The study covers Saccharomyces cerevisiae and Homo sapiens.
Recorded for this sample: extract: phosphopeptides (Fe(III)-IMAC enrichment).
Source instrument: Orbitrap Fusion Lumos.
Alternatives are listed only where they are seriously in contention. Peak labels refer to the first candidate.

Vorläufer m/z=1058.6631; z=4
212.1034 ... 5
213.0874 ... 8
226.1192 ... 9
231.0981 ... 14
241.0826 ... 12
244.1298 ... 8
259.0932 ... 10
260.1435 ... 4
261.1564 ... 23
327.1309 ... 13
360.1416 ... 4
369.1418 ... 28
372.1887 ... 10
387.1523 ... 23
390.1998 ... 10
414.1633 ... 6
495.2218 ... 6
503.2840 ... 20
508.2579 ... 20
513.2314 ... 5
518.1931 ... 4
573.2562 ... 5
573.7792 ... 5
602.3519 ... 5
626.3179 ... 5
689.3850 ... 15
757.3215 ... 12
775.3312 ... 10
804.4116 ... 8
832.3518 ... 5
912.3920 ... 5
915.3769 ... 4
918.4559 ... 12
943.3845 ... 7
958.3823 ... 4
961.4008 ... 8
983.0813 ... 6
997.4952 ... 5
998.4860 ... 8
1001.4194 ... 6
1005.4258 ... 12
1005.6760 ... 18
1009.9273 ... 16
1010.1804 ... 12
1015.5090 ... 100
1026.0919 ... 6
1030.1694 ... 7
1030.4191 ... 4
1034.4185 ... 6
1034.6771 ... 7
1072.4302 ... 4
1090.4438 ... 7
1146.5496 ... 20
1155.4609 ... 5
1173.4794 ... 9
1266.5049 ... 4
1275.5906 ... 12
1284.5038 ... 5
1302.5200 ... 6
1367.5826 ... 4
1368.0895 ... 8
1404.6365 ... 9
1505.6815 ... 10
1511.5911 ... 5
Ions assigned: 261.1564 y2 +NK; 390.1998 y3 +E; 503.2840 y4 +L; 602.3519 y5 +V; 689.3850 y6 +S; 804.4116 y7 +D; 918.4559 y8 +N; 1015.5090 y9 +P; 508.2579 y9(2+); 1146.5496 y10 +M; 573.7792 y10(2+); 1275.5906 y11 +E; 1404.6365 y12 +E; 1505.6815 y13 +T; 259.0932 b2 +EE; 387.1523 b3 +Q; 518.1931 b4 +M; 775.3312 b6 +KE; 832.3518 b7 +G; 961.4008 b8 +E; 1090.4438 b9 +E; 244.1298 y2-NH3; 372.1887 y3-H2O; 997.4952 y9-H2O; 998.4860 y9-NH3; 1367.5826 y24-H3PO4(2+); 241.0826 b2-H2O; 369.1418 b3-H2O; 757.3215 b6-H2O; 943.3845 b8-H2O; 1072.4302 b9-H2O; 1173.4794 b10-H3PO4; 1302.5200 b11-H3PO4; 231.0981 a2; 212.1034 int PN; 260.1435 int MK; 327.1309 int PND; 360.1416 int TEE; 414.1633 int PNDS; 513.2314 int PNDSV; 626.3179 int PNDSVL; 1368.0895 y24-H3PO4(2+) iso1
Best hit: EEQMKEGEET[Phospho]EGS[Phospho]EEDDKENDKTEEMPNDSVLENK (confidence 95%)
PTMs: phosphorylation on T10 and phosphorylation on S13 | Elemental formula: C161H257N43O82P2S2 | Theoretical neutral mass: 4230.6179 Da | Matched intensity: 76% | Precursor neutral mass: 4230.623 Da | Order not shown by the fragments: K5-E6, T10-K22, N34-K35